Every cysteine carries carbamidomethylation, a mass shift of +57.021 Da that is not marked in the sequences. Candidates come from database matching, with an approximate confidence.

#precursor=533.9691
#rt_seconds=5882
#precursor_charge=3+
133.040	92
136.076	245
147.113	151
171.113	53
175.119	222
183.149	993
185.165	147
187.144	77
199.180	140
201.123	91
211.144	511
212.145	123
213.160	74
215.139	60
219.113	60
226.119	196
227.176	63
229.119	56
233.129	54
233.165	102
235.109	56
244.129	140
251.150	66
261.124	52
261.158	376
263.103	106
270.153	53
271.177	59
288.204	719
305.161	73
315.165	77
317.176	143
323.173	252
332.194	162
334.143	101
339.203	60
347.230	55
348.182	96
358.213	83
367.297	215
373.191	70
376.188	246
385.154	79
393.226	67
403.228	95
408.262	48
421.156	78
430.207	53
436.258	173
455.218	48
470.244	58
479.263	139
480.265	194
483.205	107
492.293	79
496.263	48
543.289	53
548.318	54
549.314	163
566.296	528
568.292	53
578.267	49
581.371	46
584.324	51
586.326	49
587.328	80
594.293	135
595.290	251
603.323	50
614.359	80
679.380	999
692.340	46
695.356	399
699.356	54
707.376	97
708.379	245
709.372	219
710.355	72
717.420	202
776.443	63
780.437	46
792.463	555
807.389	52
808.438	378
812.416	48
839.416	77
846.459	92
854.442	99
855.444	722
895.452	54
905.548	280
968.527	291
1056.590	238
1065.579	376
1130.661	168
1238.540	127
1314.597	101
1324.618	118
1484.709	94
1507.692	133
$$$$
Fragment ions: none
Potential peptides: none found

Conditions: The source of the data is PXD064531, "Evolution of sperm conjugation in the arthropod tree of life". The sample: organism: Cuerna striata; material: spermatostyles (pooled from several males); extract: SDS-PAGE gel slice, in-gel tryptic digest; fraction: gel slice 3. Digestion was done with trypsin. Instrument for these spectra: Orbitrap Fusion Lumos.